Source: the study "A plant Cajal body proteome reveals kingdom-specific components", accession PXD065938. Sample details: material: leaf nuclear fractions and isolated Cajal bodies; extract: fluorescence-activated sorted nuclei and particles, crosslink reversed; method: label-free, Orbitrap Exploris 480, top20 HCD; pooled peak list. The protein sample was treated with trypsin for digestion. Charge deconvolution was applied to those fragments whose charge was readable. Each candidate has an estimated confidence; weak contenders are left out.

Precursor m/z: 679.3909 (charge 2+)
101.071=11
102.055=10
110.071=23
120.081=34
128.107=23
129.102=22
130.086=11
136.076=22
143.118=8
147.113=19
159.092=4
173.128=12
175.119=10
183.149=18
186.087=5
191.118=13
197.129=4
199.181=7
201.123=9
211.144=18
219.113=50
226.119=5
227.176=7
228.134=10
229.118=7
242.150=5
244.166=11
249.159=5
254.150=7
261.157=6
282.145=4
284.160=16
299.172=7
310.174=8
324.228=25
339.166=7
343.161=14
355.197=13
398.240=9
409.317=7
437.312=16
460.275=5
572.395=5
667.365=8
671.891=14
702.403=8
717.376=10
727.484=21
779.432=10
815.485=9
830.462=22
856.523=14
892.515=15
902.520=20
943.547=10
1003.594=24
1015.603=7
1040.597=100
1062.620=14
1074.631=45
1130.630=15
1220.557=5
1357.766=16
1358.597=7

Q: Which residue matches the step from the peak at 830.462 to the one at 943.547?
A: Observed 113.085, residue mass 113.084, matched to leucine or isoleucine (L/I).

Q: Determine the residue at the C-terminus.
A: The residue is lysine (K).

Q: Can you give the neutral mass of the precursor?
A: Using (m/z − 1.00728) × 2, the mass is 1356.767 Da.

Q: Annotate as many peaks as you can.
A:
| m/z | ion |
|---|---|
| 120.081 | imm F |
| 129.102 | y1-H2O+ |
| 130.086 | y1-NH3+ |
| 147.113 | y1+ |
| 191.118 | a2+ |
| 219.113 | b2+ |
| 261.157 | y2+ |
| 324.228 | internal PLL |
| 343.161 | internal DLN |
| 667.365 | internal PLLDLD |
| 717.376 | y6+ |
| 830.462 | y7+ |
| 943.547 | y8+ |
| 1040.597 | y9+ |
| 1357.766 | p+ |

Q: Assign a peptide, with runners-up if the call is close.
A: FAVPLLDLDLNK
Est. probability: 0.99